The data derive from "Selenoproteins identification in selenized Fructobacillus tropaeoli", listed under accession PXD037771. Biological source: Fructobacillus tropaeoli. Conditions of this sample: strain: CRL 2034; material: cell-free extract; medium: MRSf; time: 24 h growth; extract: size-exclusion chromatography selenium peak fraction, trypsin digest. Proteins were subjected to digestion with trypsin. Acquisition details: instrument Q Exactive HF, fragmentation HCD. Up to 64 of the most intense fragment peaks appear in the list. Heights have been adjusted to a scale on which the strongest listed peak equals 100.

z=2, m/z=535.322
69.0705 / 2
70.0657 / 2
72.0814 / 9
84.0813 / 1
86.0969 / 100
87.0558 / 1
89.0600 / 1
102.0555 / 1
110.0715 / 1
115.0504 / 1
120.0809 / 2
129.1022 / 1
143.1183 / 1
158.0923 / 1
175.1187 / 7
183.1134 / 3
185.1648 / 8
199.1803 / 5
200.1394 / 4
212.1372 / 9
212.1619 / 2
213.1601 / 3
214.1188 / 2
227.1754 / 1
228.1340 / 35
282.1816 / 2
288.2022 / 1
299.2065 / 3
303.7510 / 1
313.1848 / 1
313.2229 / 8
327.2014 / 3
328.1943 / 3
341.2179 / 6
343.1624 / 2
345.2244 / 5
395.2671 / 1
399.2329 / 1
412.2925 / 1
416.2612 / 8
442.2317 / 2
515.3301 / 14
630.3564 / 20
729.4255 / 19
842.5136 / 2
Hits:
- GGLIVDVAGIR [confident]
Mods: none | Formula: C47H84N14O14 | Calculated monoisotopic mass: 1068.6291 Da | Explained intensity: 86% | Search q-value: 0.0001
Matched peaks: 72.0814 -> Imm-V, 86.0969 -> Imm-L/I, 87.0558 -> a2, 115.0504 -> b2, 158.0923 -> y1-NH3, 175.1187 -> y1, 185.1648 -> IV-CO internal, 199.1803 -> LI-CO internal, 200.1394 -> a3, 213.1601 -> IV internal, 227.1754 -> LI internal, 228.1340 -> b3, 288.2022 -> y2, 313.2229 -> a4, 328.1943 -> y3-NH3, 341.2179 -> b4, 343.1624 -> DVAG internal, 345.2244 -> y3, 399.2329 -> y4-NH3, 416.2612 -> y4, 515.3301 -> y5, 630.3564 -> y6, 729.4255 -> y7, 842.5136 -> y8